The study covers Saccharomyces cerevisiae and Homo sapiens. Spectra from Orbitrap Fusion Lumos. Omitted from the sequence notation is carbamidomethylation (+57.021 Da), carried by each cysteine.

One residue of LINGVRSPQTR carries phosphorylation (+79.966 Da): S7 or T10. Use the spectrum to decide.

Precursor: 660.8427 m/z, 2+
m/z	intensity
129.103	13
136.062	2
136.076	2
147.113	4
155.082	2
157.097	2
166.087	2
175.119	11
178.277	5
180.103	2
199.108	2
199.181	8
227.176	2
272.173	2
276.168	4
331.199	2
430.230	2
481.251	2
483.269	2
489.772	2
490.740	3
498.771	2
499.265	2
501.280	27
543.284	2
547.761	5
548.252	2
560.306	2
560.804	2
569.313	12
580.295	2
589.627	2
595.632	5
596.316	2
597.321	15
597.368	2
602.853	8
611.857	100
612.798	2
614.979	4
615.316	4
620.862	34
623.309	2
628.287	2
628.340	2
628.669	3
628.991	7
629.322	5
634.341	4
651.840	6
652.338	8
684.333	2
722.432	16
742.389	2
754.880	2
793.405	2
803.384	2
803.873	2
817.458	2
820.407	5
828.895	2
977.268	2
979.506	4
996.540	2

With the modification on S7 there is a fit to y2 at 276.168, y4 at 501.280 and b7 at 820.407; with it on T10 there is not. LINGVRS(ph)PQTR, modified at S7.

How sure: high, 99%
Fragment annotation: 129.103 -> internal GV-CO; 157.097 -> internal GV; 175.119 -> y1; 199.181 -> a2; 227.176 -> b2; 276.168 -> y2; 483.269 -> y4-H2O; 490.740 -> y8^2; 498.771 -> y9-H3PO4^2; 499.265 -> y9-H3PO4^2 M+1; 501.280 -> y4; 547.761 -> y9^2; 611.857 -> precursor-H3PO4^2; 651.840 -> precursor-H2O^2; 652.338 -> precursor-NH3^2; 722.432 -> b7-H3PO4; 803.384 -> b7-NH3; 820.407 -> b7; 996.540 -> y9-H3PO4